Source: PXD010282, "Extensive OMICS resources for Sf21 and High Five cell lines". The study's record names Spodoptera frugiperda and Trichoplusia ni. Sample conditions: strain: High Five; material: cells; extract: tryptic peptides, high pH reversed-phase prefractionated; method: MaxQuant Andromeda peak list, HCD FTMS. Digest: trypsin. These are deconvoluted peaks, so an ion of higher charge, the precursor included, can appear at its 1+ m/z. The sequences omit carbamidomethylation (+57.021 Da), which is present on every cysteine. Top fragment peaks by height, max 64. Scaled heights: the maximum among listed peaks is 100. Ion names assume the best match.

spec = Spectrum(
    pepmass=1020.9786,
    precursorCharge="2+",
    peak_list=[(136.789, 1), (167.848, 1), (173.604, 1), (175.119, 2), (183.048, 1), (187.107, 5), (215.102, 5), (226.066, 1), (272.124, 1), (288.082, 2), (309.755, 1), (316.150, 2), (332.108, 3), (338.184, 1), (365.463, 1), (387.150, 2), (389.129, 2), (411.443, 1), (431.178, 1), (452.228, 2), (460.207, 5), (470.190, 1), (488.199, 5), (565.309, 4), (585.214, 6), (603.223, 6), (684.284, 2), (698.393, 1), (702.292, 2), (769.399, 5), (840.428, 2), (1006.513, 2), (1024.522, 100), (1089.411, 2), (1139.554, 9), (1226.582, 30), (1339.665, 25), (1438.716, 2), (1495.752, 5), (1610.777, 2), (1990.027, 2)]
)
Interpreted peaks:
m/z 175.119: y1 +R
m/z 338.184: y2 +Y
m/z 452.228: y3 +N
m/z 565.309: y4 +I
m/z 769.399: y6 +GF
m/z 840.428: y7 +A
m/z 1024.522: y9 +PS
m/z 1139.554: y10 +D
m/z 1226.582: y11 +S
m/z 1339.665: y12 +L
m/z 1438.716: y13 +V
m/z 1495.752: y14 +G
m/z 1610.777: y15 +D
m/z 215.102: b2 +DV
m/z 316.150: b3 +T
m/z 431.178: b4 +D
m/z 603.223: b6 +DG
m/z 702.292: b7 +V
m/z 1006.513: y9-H2O
m/z 585.214: b6-H2O
m/z 684.284: b7-H2O
m/z 187.107: a2
m/z 272.124: DGV internal
m/z 288.082: DDG internal
m/z 332.108: TDD internal
m/z 387.150: DDGV internal
m/z 389.129: TDDG internal
Putative peptide: DVTDDGVLSDPSAGFINYR
Probability correct: 0.99
Mods: none; Elemental formula: C88H133N23O33; Calculated monoisotopic mass: 2039.9436 Da; Precursor error: -0.5 ppm; Intensity explained: 90%; Backbone bonds with an ion: 15 of 18; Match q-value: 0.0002; Observed mass: 2039.943 Da; Order taken from the database: D1-V2, P11-S12, G14-F15